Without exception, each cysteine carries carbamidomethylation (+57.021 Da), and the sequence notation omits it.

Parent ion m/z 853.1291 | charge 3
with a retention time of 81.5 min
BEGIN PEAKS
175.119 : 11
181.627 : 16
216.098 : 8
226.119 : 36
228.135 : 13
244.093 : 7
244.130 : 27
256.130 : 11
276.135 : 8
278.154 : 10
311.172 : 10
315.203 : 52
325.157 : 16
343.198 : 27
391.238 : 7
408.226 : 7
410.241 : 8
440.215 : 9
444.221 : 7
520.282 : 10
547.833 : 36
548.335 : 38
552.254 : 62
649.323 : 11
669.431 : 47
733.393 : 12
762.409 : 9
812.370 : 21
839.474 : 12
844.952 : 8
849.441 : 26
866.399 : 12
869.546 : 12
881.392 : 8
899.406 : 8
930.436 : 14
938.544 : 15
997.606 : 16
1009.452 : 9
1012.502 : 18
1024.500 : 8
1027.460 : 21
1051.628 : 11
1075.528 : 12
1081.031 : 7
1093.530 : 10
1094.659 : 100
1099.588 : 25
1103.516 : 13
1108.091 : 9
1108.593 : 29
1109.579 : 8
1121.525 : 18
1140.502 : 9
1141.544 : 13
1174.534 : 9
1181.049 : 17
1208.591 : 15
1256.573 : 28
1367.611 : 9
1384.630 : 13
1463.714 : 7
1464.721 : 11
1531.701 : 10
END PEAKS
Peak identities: 669.431 (y6); 869.546 (y8 +SL); 997.606 (y10 +GA); 1094.659 (y11 +P); 547.833 (y11++); 1108.091 (y25++); 244.130 (b3 +VSG); 343.198 (b4 +V); 1208.591 (b15); 1463.714 (b18 +PGT); 1099.588 (y25-NH3++); 226.119 (b3-H2O); 315.203 (a4); 216.098 (int TGG); 256.130 (int PGT); 311.172 (int GVPG); 410.241 (int PQLA); 440.215 (int PGGVE); 548.335 (y11++ isotope); 1464.721 (b18 isotope)
Likeliest peptide: VSGVPGGVETGGPGGPGTPGASLPQLALK
P(correct): 90%
Alternative assignments: none found
Chemical formula: C112H185N31O37
Theoretical neutral mass: 2556.3548 Da
Error: +4.2 ppm
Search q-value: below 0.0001
Order not fixed by the main ion series: V1-G3, P5-G15, P16-T18, G20-A21, S22-L23, P24-K29
Apparently also in the isolation window: HSVNNPYSQFQDEYSLEEIMK (3+), giving 278.154 (y2); 391.238 (y3); 520.282 (y4); 552.254 (b5); 649.323 (y5); 762.409 (y6); 812.370 (b7); 849.441 (y7); 899.406 (b8); 1012.502 (y8); 1027.460 (b9); 1141.544 (y9); 1174.534 (b10); 1256.573 (y10); 1384.630 (y11); 1531.701 (y12)

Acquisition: The sample originates from Cricetulus griseus. Sample details: strain: CHO-K1GS (non-antibody producing); material: cell pellet; medium: CD FortiCHO with 4 mM L-glutamine; treatment: cycloheximide before harvest; dose: 100 µg/ml for 5 min; time: 96 h (exponential phase). Proteolysis: trypsin. Acquisition details: instrument Orbitrap Eclipse, fragmentation HCD.